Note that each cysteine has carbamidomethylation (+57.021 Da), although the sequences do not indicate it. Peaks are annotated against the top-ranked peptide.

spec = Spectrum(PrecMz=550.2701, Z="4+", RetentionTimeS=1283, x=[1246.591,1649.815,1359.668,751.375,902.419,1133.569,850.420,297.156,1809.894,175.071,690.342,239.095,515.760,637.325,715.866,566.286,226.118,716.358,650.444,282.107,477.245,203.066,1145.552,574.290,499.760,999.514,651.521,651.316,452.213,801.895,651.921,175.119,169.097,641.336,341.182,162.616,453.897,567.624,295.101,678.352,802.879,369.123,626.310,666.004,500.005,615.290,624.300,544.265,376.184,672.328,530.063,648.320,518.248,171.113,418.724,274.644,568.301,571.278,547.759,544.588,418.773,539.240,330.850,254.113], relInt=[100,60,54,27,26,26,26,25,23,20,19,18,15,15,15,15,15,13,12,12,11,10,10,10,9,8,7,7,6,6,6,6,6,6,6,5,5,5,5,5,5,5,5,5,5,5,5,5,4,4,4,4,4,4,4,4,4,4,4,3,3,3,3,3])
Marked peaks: [(376.184, "y3"), (690.342, "y6"), (902.419, "y8"), (515.760, "y9++"), (1145.552, "y10"), (1246.591, "y11"), (1359.668, "y12"), (453.897, "y12+++"), (715.866, "y13++"), (751.375, "y14++"), (801.895, "y15++"), (850.420, "y16++"), (666.004, "y19+++"), (203.066, "b2"), (672.328, "y6-H2O"), (615.290, "y11-NH3++"), (1809.894, "y17-H2O"), (282.107, "b3-H2O"), (175.071, "a2"), (169.097, "PA internal"), (226.118, "QP internal"), (297.156, "PAQ internal"), (341.182, "DKP internal")]
Candidate: DSPAQPTAAITDKPDGEKKND [confident]
Modifications: none
Formula: C91H148N26O37
Calculated monoisotopic mass: 2197.0499 Da
Order taken from the database: D1-S2, P3-Q5, P14-D15, G16-K18, K19-D21

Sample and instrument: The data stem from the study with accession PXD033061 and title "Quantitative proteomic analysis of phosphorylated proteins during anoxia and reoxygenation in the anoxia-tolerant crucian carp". The origin of the sample is Carassius carassius. Experimental condition: material: brain; extract: phosphopeptides (TiO2 enrichment). Cleaved with trypsin. Data acquired on Q Exactive.